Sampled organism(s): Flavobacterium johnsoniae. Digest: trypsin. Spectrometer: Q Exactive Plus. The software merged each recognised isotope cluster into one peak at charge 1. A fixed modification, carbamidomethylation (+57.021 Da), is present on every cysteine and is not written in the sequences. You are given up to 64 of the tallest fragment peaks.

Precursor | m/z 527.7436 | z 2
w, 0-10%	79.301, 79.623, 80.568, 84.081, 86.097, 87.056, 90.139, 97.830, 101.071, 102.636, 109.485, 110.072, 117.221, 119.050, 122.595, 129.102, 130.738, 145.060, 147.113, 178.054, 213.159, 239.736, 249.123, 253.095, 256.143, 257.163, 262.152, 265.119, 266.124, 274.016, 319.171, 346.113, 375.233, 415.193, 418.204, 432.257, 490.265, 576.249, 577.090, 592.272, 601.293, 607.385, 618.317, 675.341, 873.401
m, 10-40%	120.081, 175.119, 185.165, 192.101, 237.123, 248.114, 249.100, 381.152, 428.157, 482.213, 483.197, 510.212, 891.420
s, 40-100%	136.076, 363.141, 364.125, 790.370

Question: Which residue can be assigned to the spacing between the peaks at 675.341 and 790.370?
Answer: The separation is 115.029, consistent with aspartate (D) at residue mass 115.027.

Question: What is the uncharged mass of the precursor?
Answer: 1053.473 Da. Working: subtract the proton mass 1.00728 from the m/z, then multiply by 2.

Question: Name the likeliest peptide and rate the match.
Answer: YTDKEQDR, probability 0.95

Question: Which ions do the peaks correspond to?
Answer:
| m/z | ion |
|---|---|
| 84.081 | imm. K-NH3 |
| 101.071 | imm. Q |
| 136.076 | imm. Y |
| 175.119 | y1 |
| 237.123 | a2 |
| 265.119 | b2 |
| 418.204 | y3 |
| 675.341 | y5 |
| 790.370 | y6 |
| 873.401 | y7-H2O |
| 891.420 | y7 |

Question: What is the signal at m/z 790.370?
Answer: m/z 790.370 is identified as y6, representing the last 6 residues (DKEQDR), charge 1+.

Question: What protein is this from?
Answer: SusC-like TonB-dependent receptor (Fjoh_3337, A5FEL8), residues 567 to 574.

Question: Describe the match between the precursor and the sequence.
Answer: That is an error of -0.1 ppm, since the calculated m/z is 527.7436.

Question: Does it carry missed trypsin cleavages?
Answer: The chain stayed uncut after K4, which makes 1.